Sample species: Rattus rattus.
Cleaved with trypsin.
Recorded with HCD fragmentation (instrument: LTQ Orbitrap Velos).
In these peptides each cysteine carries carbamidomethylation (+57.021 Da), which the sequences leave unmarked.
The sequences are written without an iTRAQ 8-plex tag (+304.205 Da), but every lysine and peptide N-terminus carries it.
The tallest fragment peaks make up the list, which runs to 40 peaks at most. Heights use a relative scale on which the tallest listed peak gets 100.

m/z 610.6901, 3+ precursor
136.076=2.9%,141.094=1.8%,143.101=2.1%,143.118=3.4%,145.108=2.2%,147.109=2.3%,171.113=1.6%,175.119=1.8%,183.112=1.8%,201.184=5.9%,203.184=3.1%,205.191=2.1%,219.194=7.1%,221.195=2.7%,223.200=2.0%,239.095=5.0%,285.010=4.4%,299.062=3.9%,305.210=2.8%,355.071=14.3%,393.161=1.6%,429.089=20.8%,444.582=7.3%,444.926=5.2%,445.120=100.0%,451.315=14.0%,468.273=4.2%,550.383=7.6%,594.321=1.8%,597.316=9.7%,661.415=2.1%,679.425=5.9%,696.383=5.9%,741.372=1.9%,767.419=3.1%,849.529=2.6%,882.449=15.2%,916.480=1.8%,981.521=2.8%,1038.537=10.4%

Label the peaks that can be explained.
y1 +K at 451.32, y2 +V at 550.38, y3 +E at 679.43, y5 +GI at 849.53, b1 +Y at 468.27, b2 +E at 597.32, b3 +V at 696.38, b4 +A at 767.42, b5 +D at 882.45, b6 +V at 981.52, b7 +G at 1038.54, y3-H2O at 661.42, immonium Y at 136.08, cleaved tag at 305.21

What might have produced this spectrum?
1. YEVADVGIEVK	0.90